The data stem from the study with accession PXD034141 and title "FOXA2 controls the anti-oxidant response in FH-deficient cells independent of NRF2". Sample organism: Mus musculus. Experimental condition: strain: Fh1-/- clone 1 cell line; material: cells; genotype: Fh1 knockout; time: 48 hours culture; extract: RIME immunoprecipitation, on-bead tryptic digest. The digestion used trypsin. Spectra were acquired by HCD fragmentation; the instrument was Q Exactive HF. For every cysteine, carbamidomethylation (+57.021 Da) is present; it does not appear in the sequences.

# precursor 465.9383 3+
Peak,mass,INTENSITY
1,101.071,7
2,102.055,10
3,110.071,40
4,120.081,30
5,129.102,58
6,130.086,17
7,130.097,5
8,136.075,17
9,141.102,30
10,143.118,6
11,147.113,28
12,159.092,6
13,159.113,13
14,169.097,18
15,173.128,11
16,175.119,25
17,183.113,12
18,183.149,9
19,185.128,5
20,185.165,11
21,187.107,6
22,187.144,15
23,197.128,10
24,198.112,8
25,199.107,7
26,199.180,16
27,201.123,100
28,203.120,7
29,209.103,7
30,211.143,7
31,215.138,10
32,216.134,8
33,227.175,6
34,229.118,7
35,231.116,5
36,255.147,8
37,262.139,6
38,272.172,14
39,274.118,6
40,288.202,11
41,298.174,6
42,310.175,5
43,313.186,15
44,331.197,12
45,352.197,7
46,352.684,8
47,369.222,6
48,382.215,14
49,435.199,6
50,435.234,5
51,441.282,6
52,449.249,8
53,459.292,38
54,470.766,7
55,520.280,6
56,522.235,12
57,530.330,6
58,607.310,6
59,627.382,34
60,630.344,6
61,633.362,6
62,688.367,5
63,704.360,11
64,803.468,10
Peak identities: 147.11 = y1 | 459.29 = y4 | 530.33 = y5 | 627.38 = y6 | 169.10 = b2 | 129.10 = y1-H2O | 130.09 = y1-NH3 | 441.28 = y4-H2O | 141.10 = a2 | 298.17 = internal-PLS | 313.19 = internal-PSK | 159.09 = immonium W
Top hit: APLSWLTPAPSKK - 0.90
Mods: none
Calculated mass: 1394.7922 Da
Matched intensity: 30%
Species: Mus musculus